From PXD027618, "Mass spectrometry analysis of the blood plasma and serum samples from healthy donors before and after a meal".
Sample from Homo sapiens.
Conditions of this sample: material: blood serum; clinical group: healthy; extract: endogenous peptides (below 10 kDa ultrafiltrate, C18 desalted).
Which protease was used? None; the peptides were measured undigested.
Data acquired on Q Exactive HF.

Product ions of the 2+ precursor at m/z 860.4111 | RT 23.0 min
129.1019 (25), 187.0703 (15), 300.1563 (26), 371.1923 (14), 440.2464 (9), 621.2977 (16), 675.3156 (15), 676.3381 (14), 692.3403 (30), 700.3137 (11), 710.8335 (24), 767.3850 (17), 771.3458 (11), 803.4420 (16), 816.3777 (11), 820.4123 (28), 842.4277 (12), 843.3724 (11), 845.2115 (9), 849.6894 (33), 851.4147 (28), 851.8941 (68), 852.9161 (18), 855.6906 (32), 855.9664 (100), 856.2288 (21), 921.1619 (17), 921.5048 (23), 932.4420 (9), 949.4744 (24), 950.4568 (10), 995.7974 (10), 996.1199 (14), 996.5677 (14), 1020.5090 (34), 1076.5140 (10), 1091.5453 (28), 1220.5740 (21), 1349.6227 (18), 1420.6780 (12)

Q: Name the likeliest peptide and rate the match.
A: GEIAEEAAEKATSRGSN
Estimated confidence: very strong
Alternative assignments: none

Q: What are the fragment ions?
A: 851.8941 [precursor-NH3²⁺], 1020.5090 [y10], 692.3403 [y7], 820.4123 [y8], 1091.5453 [y11], 851.4147 [precursor-H2O²⁺], 300.1563 [b3], 949.4744 [y9], 710.8335 [y14²⁺], 1220.5740 [y12], 1349.6227 [y13], 767.3850 [y15²⁺], 621.2977 [y6], 675.3156 [y13²⁺], 187.0703 [b2], 371.1923 [b4], 1420.6780 [y14], 700.3137 [b7], 771.3458 [b8], 932.4420 [y9-NH3]